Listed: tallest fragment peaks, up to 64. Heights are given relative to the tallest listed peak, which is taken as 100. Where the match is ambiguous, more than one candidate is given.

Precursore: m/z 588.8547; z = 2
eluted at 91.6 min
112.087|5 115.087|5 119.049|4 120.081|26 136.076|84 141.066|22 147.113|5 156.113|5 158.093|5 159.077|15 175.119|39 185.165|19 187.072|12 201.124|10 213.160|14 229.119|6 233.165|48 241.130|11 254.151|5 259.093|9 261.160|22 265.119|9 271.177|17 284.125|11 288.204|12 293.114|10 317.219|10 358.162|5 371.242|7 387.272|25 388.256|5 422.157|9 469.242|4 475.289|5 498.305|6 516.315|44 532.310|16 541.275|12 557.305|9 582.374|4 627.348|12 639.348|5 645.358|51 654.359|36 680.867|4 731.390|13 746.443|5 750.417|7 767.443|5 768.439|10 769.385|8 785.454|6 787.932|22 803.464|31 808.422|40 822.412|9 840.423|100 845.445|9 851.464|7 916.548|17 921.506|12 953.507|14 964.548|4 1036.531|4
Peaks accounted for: immonium F (120.081), y1 (147.113), a2 (233.165), b2 (261.160), y3 (317.219), y4 (388.256), y5 (475.289), b5 (532.310), y8 (746.443), y9-H2O (785.454), y9 (803.464), y10 (916.548)
Ranking: {"LFIGTLGSAGIK": "99%"}
Molecular formula: C55H93N13O15 | Mass error: +2.9 ppm | Matched intensity: 19% | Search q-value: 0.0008 | Protein match: Pyridine nucleotide-disulfide oxidoreductase (ndh, D5RCL2) | Observed mass: 1175.695 Da
Probably co-isolated: ADLTRPADIYEEVIR/3 at m/z 587.64, with y1 (175.119), b2 (187.072), y2 (288.204), y3 (387.272), y4 (516.315), b5 (557.305), y5 (645.358), b6 (654.359), y6 (808.422), b8 (840.423), y7 (921.506), b9 (953.507), y8 (1036.531)

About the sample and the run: The sample was obtained from Fusobacterium nucleatum subsp. nucleatum ATCC 23726. Sample conditions: strain: ATCC 23726; material: cells; genome: NZ_CP028109.1. Digest: trypsin. Note that the data were acquired on Orbitrap Fusion with HCD fragmentation.